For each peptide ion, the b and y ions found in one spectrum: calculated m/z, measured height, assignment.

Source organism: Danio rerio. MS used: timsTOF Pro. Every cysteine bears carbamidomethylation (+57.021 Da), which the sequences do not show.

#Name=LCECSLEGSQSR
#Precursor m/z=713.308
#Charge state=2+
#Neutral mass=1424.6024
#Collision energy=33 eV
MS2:
262.151 0.058 y2
274.122 0.246 b2
390.210 0.205 y3
403.165 0.889 b3
477.242 0.415 y4
534.263 1.000 y5
563.195 0.462 b4
650.227 0.129 b5
663.306 0.947 y6
763.311 0.281 b6
776.390 0.392 y7
863.422 0.649 y8
892.354 0.053 b7
949.375 0.205 b8
1023.452 0.257 y9
1152.495 0.205 y10
1312.526 0.053 y11

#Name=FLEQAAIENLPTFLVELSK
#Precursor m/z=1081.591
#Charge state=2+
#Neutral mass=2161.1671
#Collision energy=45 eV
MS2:
347.229 0.537 y3
390.202 0.209 b3
476.271 1.000 y4
518.261 0.866 b4
575.340 0.149 y5
589.298 0.552 b5
660.335 0.284 b6
688.424 0.299 y6
773.419 0.149 b7
835.492 0.224 y7
902.462 0.149 b8
936.540 0.164 y8
1016.505 0.463 b9
1033.593 0.702 y9
1129.589 0.537 b10
1146.677 0.537 y10
1260.720 0.522 y11
1389.762 0.642 y12
1474.758 0.761 b13
1502.846 0.343 y13
1573.884 0.284 y14

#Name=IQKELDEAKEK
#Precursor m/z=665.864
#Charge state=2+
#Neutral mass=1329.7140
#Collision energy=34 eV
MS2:
475.287 0.519 y4
499.287 0.731 b4
604.330 1.000 y5
719.357 0.192 y6
832.441 0.442 y7
961.484 0.654 y8
1089.579 0.231 y9

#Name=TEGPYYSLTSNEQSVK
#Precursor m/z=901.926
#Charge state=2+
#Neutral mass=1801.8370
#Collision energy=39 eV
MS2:
231.098 0.660 b2
246.181 0.617 y2
288.119 0.840 b3
333.213 0.606 y3
461.272 1.000 y4
548.235 0.458 b5
590.314 0.245 y5
704.357 0.458 y6
711.298 0.617 b6
791.389 0.468 y7
798.330 0.404 b7
892.437 0.351 y8
911.415 0.298 b8
1005.521 0.287 y9
1012.462 0.106 b9
1092.553 0.447 y10
1255.616 0.362 y11
1515.733 0.287 y13